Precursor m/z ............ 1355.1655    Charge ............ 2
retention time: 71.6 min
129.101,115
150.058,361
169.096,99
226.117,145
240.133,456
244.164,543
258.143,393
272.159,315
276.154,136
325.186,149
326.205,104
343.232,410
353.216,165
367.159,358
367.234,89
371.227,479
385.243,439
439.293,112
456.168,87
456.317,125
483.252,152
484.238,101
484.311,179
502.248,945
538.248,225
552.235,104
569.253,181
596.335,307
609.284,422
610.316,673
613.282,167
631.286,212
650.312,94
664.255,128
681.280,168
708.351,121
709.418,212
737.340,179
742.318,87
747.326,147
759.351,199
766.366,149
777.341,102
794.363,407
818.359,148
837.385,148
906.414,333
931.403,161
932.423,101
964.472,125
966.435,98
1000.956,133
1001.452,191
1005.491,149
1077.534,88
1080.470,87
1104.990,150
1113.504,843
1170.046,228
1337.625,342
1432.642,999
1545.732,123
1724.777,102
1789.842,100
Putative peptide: VSAILPGAPDNELPSNEVFQEPEEK, 99%
PTMs: none
Molecular formula: C119H185N29O43
Monoisotopic mass: 2708.3181 Da
Precursor neutral mass: 2708.316 Da
Interpreted peaks:
1432.64 → y12
502.25 → y4
1113.50 → y20(2+)
371.23 → b4
240.13 → b3-H2O
385.24 → internal SAIL
343.23 → a4
258.14 → b3
906.41 → y7
272.16 → internal SAI
1170.05 → y21(2+)
709.42 → b8
631.29 → y5
759.35 → y6
1001.45 → y17(2+) 13C
569.25 → internal PDNEL
484.31 → b5
613.28 → y5-H2O
353.22 → b4-H2O
1104.99 → y20-NH3(2+)
1005.49 → y8
226.12 → internal PGA
276.15 → y2
1000.96 → y17(2+)
456.32 → a5
1545.73 → y13
129.10 → y1-H2O
552.24 → internal PGAPDN
484.24 → y4-H2O
169.10 → b2-H2O
742.32 → y6-NH3
456.17 → internal PDNE

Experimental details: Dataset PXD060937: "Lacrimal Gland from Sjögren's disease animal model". Material from Mus musculus was analysed. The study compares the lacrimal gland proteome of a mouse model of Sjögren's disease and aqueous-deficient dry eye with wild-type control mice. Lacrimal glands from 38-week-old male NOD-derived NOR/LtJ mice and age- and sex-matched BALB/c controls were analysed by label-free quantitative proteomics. The sample: material: lacrimal gland; strain: BALB/c; health: healthy control; time: 38 weeks of age; extract: urea lysate, S-Trap tryptic digest. enzyme=trypsin. Acquisition details: instrument Orbitrap Fusion ETD, fragmentation HCD.